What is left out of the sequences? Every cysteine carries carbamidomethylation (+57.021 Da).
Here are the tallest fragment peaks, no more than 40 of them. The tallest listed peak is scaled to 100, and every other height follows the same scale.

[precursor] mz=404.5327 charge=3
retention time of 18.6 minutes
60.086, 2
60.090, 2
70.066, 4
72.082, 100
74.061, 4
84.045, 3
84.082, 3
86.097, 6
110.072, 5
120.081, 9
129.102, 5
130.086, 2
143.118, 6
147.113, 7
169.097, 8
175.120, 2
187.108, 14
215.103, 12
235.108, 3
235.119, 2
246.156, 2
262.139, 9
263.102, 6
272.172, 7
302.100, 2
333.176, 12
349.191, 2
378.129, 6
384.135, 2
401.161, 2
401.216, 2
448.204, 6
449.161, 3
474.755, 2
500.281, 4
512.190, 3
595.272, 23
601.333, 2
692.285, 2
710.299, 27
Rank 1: HDMQVTVEPR
Estimated confidence: 99%
Alternatives: -
Calculated monoisotopic mass: 1210.5765 Da; Precursor mass error: -0.2 ppm; Matched intensity: 42%; Measured neutral mass: 1210.576 Da
Interpreted peaks: 175.120 is y1, 272.172 is y2, 401.216 is y3, 500.281 is y4, 601.333 is y5, 384.135 is b3, 512.190 is b4, 70.066 is imm P, 72.082 is imm V, 74.061 is imm T, 84.045 is imm E-H2O, 110.072 is imm H
Probably mixed in: VDFDADK (2+), giving 147.113 is y1, 215.103 is b2, 262.139 is y2, 333.176 is y3, 448.204 is y4, 595.272 is y5, 710.299 is y6

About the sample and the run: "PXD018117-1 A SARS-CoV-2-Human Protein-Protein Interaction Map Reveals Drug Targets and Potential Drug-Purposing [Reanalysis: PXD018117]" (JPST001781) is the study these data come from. Enzymatic digestion was performed using trypsin. Tandem mass spectra were obtained on Q Exactive Plus.